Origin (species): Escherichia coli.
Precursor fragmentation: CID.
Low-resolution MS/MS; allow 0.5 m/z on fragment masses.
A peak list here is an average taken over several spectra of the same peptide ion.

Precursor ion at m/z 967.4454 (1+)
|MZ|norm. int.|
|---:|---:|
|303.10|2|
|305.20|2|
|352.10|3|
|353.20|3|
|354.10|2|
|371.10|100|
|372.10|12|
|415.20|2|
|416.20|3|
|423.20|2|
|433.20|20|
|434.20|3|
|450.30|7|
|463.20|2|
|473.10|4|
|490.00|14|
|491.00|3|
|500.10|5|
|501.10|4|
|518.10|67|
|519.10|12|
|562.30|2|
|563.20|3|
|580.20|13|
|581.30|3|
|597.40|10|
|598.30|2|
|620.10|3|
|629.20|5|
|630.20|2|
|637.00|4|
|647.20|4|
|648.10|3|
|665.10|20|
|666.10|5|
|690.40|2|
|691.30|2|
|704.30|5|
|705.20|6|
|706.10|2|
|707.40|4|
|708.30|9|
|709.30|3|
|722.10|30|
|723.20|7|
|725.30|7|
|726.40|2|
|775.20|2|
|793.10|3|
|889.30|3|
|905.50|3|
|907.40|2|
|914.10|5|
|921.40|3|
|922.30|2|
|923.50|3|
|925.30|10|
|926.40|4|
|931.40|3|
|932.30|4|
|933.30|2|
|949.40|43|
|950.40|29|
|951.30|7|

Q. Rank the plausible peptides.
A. Q[Gln->pyro-Glu]MQFFGAR (confidence 0.99)

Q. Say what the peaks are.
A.
b3	371.10
b3+i	372.10
y4-NH3	433.20
y4-NH3+i	434.20
a4	490.00
b4	518.10
b4+i	519.10
y5-NH3	580.20
y5-NH3+i	581.30
y5	597.40
y5+i	598.30
b5	665.10
b5+i	666.10
y6-NH3	708.30
y6-NH3+i	709.30
b6	722.10
b6+i	723.20
precursor-H2O	949.40